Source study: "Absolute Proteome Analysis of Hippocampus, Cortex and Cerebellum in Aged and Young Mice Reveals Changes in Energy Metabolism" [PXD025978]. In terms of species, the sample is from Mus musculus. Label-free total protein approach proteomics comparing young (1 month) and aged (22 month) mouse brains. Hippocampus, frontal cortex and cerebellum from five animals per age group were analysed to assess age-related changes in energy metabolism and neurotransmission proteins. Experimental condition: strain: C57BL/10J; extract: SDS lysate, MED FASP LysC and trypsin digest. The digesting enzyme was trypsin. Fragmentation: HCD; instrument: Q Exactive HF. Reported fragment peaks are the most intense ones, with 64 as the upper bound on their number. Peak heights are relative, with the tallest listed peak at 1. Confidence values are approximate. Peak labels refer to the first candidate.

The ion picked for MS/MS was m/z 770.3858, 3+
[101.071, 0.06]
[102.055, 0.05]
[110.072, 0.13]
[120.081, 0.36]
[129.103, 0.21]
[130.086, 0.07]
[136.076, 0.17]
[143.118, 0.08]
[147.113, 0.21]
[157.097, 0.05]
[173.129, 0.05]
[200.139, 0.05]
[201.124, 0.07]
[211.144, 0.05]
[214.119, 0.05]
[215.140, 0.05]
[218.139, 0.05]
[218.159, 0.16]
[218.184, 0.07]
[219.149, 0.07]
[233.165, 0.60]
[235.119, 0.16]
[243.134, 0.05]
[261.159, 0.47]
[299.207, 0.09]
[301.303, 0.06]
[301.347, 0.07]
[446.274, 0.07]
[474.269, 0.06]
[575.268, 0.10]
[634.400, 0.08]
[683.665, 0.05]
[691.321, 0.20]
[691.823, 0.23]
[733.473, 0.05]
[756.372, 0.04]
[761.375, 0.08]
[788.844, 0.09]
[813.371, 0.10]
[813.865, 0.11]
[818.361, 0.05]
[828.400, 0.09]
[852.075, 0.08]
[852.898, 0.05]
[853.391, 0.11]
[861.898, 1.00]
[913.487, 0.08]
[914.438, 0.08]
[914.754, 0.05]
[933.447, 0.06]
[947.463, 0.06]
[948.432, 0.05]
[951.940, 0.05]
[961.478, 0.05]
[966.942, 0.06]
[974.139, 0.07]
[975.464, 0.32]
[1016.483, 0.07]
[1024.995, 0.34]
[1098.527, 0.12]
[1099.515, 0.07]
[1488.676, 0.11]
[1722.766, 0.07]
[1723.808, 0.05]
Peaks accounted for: 102.055 = immonium E, 110.072 = immonium H, 120.081 = immonium F, 129.103 = y1-H2O, 130.086 = y1-NH3, 136.076 = immonium Y, 147.113 = y1, 157.097 = int VG, 211.144 = int IP, 214.119 = int VGG, 215.140 = int EL-CO, 233.165 = a2, 235.119 = int PH, 243.134 = int EL, 261.159 = b2, 446.274 = a5, 474.269 = b5, 683.665 = y18³⁺, 813.371 = y13²⁺, 852.898 = y14-H2O²⁺, 853.391 = y14-NH3²⁺, 861.898 = y14²⁺, 966.942 = y17-NH3²⁺, 975.464 = y17²⁺, 1016.483 = y18-NH3²⁺, 1024.995 = y18²⁺, 1098.527 = y19²⁺, 1488.676 = y12
Best hit: IFVGGIPHNCGETELREYFK
Reliability: very likely
Mods: none
Theoretical neutral mass: 2308.1310 Da
Precursor mass error: +2.0 ppm
Matched intensity: 65%
Bonds covered: 8 of 19
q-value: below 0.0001
Source protein: DAZ-associated protein 1 (Dazap1, Q9JII5)
Protein positions: 115-134
Taxon: Mus musculus
Order not shown by the fragments: N9-F19